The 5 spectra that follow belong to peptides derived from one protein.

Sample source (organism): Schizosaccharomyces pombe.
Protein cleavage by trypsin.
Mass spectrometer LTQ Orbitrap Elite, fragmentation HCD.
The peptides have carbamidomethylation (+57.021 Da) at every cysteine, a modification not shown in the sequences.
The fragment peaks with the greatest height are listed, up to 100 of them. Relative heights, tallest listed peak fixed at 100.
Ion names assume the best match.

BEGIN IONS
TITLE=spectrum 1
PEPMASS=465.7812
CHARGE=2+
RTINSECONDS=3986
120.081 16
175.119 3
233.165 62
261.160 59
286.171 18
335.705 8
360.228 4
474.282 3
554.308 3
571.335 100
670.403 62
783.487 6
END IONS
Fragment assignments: 571.335 -> y4 | 233.165 -> a2 | 670.403 -> y5 | 261.160 -> b2 | 286.171 -> y4^2 | 120.081 -> immonium F | 335.705 -> y5^2 | 783.487 -> y6 | 360.228 -> b3 | 474.282 -> y3 | 175.119 -> y1 | 554.308 -> y4-17
Proposed peptide: FIVPWLR
Certainty: 0.99
Lower-ranked matches: none close

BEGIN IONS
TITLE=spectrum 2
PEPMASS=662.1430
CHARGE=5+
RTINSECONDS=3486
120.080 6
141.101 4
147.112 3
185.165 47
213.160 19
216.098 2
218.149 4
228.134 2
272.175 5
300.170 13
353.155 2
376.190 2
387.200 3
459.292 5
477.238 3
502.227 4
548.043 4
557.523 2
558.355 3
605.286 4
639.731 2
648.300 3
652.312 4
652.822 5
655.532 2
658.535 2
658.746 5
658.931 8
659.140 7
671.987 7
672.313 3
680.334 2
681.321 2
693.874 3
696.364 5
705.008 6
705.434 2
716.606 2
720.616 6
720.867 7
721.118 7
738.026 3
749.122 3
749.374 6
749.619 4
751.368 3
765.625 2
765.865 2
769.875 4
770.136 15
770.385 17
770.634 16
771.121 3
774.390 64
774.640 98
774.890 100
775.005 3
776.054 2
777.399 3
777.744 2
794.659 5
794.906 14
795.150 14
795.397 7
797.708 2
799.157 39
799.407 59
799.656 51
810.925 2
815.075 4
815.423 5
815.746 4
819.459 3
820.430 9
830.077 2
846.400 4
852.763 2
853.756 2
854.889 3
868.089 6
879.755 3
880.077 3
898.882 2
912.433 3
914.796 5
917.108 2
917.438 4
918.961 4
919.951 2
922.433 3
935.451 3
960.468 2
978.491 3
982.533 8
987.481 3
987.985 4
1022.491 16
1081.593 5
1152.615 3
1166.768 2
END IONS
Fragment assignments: 185.165 -> a2 | 213.160 -> b2 | 982.533 -> y8 | 720.867 -> y13-17^2 | 120.080 -> immonium F | 868.089 -> b23^3 | 1081.593 -> y9 | 658.746 -> precursor-17^5 | 696.364 -> y18^3 | 914.796 -> y24^3 | 459.292 -> y4 | 987.985 -> y17^2 M+1 | 917.438 -> b24^3 M+1 | 218.149 -> y2 | 918.961 -> y16^2 | 815.075 -> y21^3 | 751.368 -> b7 | 1152.615 -> y10 | 987.481 -> y17^2 | 558.355 -> y5 | 693.874 -> y12^2 | 819.459 -> y7 | 147.112 -> y1 | 777.399 -> b14-18^2 | 978.491 -> b9 | 658.535 -> precursor-18^5 | 852.763 -> y22^3 | 810.925 -> y14^2 | 376.190 -> b7^2 | 960.468 -> y25^3 | 917.108 -> b24^3 | 705.434 -> y6 | 830.077 -> b22^3
Proposed peptide: IVTNHGEINIELHTDYAPHAVYNFVQLAK
Certainty: 0.99
Lower-ranked matches: none close

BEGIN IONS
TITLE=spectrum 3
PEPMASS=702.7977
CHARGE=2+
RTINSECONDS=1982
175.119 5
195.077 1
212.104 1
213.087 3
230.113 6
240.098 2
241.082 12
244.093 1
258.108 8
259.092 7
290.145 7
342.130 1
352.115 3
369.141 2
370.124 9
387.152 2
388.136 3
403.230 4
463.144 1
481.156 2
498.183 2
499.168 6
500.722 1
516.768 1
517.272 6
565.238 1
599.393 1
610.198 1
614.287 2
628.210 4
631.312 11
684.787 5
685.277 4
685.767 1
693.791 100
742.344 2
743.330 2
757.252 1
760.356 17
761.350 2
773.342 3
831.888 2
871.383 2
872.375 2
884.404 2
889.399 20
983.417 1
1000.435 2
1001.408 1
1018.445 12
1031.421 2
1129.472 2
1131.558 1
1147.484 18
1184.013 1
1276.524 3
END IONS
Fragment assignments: 693.791 -> precursor-18^2 | 889.399 -> y7 | 1147.484 -> y9 | 760.356 -> y6 | 241.082 -> b2-17 | 1018.445 -> y8 | 631.312 -> y5 | 370.124 -> b3-17 | 258.108 -> b2 | 259.092 -> int(EE) | 290.145 -> y2 | 517.272 -> y4 | 230.113 -> a2 | 499.168 -> b4-17 | 175.119 -> y1 | 403.230 -> y3 | 628.210 -> b5-17 | 1276.524 -> y10 | 388.136 -> int(EEE) | 387.152 -> b3 | 1129.472 -> y9-18 | 743.330 -> y6-17 | 742.344 -> y6-18 | 872.375 -> y7-17 | 871.383 -> y7-18 | 1000.435 -> y8-18 | 240.098 -> b2-18 | 614.287 -> y5-17 | 369.141 -> b3-18 | 498.183 -> b4-18 | 757.252 -> b6-17 | 500.722 -> y8-18^2 | 1001.408 -> y8-17 | 244.093 -> int(EN) | 565.238 -> y9-18^2
Proposed peptide: QEEEEENNLDR
Certainty: 0.99
Lower-ranked matches: none close

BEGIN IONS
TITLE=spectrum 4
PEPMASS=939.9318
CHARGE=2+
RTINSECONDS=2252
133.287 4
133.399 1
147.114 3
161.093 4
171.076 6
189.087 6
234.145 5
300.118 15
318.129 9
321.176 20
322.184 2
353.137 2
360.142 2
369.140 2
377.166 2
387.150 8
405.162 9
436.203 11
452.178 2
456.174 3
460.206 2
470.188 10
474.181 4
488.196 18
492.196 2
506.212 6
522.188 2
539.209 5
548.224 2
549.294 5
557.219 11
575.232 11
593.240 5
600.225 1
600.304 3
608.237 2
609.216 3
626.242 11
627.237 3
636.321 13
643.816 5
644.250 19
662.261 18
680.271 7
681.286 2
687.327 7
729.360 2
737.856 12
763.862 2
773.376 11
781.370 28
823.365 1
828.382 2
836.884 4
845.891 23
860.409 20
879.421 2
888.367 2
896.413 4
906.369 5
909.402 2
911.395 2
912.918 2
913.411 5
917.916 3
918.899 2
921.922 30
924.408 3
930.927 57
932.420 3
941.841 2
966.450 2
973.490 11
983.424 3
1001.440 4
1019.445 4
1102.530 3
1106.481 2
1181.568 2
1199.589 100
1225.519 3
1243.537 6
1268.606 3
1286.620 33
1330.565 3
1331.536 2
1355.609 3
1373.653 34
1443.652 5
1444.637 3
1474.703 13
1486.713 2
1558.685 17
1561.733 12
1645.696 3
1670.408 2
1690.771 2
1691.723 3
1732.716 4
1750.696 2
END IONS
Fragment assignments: 1199.589 -> y11 | 930.927 -> precursor-18^2 | 1373.653 -> y13 | 1286.620 -> y12 | 781.370 -> y15^2 | 845.891 -> y16^2 | 321.176 -> y3 | 860.409 -> y8 | 488.196 -> b5-18 | 662.261 -> b7-18 | 1558.685 -> b15 | 300.118 -> b3-18 | 636.321 -> y6 | 1474.703 -> y14 | 737.856 -> y14^2 | 1561.733 -> y15 | 436.203 -> y4 | 575.232 -> b6-18 | 973.490 -> y9 | 773.376 -> y7 | 405.162 -> b4 | 318.129 -> b3 | 387.150 -> b4-18 | 687.327 -> y13^2 | 680.271 -> b7 | 189.087 -> b2 | 1243.537 -> b12 | 506.212 -> b5 | 171.076 -> b2-18 | 1443.652 -> b14 | 234.145 -> y2 | 549.294 -> y5 | 593.240 -> b6 | 643.816 -> y12^2 | 906.369 -> b9 | 836.884 -> y16-18^2 | 896.413 -> y17^2 | 161.093 -> a2 | 1019.445 -> b10 | 1001.440 -> b10-18 | 1102.530 -> y10 | 600.304 -> y11^2 | 147.114 -> y1 | 1330.565 -> b13 | 1268.606 -> y12-18 | 1225.519 -> b12-18 | 1645.696 -> b16 | 888.367 -> b9-18 | 1181.568 -> y11-18 | 1106.481 -> b11 | 1690.771 -> y16 | 377.166 -> a4 | 823.365 -> b16^2
Proposed peptide: STESTSSPELSHSLDSSK
Certainty: 0.99
Lower-ranked matches: none close

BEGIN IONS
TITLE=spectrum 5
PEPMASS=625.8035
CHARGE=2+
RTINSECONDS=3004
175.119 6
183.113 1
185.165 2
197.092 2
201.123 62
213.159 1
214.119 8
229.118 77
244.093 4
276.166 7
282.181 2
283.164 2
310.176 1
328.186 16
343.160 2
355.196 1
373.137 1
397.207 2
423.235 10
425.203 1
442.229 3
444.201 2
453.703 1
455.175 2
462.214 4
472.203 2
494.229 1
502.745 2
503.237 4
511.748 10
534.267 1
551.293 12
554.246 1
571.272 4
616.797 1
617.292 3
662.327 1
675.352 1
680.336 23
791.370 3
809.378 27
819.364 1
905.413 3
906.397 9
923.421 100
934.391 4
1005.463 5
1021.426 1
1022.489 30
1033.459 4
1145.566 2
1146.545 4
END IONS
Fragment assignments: 923.421 -> y7 | 229.118 -> b2 | 201.123 -> a2 | 1022.489 -> y8 | 809.378 -> y6 | 680.336 -> y5 | 328.186 -> b3 | 551.293 -> y4 | 511.748 -> y8^2 | 423.235 -> y3 | 906.397 -> y7-17 | 214.119 -> int(VN) | 276.166 -> y2 | 175.119 -> y1 | 1005.463 -> y8-17 | 462.214 -> y7^2 | 503.237 -> y8-17^2 | 244.093 -> int(NE) | 571.272 -> b5 | 905.413 -> y7-18 | 617.292 -> precursor-17^2 | 791.370 -> y6-18 | 442.229 -> b4 | 343.160 -> int(VNE) | 472.203 -> int(VNEE) | 502.745 -> y8-18^2 | 185.165 -> int(LV-28) | 213.159 -> int(LV) | 425.203 -> b4-17 | 554.246 -> b5-17 | 662.327 -> y5-18 | 616.797 -> precursor-18^2 | 310.176 -> b3-18 | 453.703 -> y7-17^2 | 373.137 -> int(NEE) | 534.267 -> y4-17
Proposed peptide: DLVNEEQFTR
Certainty: 0.99
Lower-ranked matches: none close

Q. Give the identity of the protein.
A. Peptidyl-prolyl cis-trans isomerase cyp8 (cyp8, Q09928).

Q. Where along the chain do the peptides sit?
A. FIVPWLR (72-78), DLVNEEQFTR (150-159), STESTSSPELSHSLDSSK (205-222), IVTNHGEINIELHTDYAPHAVYNFVQLAK (280-308), QEEEEENNLDR (449-459).

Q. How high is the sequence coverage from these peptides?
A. Coverage 15% (75/516 residues).